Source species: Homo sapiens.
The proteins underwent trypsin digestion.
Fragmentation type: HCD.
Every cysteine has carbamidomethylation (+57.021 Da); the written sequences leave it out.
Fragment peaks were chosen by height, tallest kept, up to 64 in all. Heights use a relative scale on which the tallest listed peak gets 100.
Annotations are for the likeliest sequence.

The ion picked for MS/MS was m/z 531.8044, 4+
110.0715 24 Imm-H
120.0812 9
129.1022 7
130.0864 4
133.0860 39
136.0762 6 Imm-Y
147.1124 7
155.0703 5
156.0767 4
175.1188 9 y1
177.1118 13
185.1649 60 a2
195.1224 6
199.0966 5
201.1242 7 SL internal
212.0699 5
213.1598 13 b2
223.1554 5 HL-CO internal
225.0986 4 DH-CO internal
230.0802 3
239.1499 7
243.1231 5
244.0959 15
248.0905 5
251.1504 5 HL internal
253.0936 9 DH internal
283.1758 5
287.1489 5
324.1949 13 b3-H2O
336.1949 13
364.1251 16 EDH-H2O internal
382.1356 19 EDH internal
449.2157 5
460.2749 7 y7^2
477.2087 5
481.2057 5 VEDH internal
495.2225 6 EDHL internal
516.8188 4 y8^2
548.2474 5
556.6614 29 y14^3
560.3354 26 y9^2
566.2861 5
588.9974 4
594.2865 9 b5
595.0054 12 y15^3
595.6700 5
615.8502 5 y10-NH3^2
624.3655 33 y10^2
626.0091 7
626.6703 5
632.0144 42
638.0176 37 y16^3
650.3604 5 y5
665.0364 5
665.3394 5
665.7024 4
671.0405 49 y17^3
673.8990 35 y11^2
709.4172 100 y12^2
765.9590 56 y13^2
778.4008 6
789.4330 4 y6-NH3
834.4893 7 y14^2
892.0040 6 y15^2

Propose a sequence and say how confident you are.
LVEDHLAVQSLIRAYQIR, 99%

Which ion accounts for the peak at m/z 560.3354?
Assignment for m/z 560.3354: y9^2, i.e. the last 9 residues (SLIRAYQIR), charge 2+.

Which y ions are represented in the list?
y1, y5, y7, y8, y9, y10, y11, y12, y13, y14, y15, y16 and y17.

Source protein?
2-oxoglutarate dehydrogenase-like, mitochondrial (OGDHL, Q9ULD0), residues 110 to 127 (shared; other genes: 1).

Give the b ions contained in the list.
b2 and b5.